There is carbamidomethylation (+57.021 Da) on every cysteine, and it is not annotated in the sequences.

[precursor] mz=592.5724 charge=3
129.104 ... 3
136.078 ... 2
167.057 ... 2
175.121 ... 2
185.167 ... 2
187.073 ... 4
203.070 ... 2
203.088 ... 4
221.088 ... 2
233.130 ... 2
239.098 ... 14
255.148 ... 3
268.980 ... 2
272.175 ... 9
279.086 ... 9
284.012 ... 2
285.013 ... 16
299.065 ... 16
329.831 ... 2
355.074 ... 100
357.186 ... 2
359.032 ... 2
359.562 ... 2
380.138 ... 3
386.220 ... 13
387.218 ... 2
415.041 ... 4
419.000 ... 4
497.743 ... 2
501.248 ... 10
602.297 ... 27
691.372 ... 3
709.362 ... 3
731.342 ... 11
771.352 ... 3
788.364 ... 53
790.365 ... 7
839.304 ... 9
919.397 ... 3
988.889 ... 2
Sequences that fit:
1. MM[Oxidation]TTSSDSMGETDNPR - low, 55%
2. M[Oxidation]MTTSSDSMGETDNPR - low, 45%
The peaks do not settle the modification site.
Protein match: Proto-oncogene c-Rel (REL, Q04864)
Species: Homo sapiens
Fragment assignments (best match): 175.121 (y1); 187.073 (int. GE); 203.070 (int. SD); 255.148 (y2-NH3); 272.175 (y2); 279.086 (b2); 380.138 (b3); 386.220 (y3); 501.248 (y4); 602.297 (y5); 731.342 (y6); 788.364 (y7); 839.304 (b8-H2O)

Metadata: The sample is from Homo sapiens. Fragmentation method: HCD.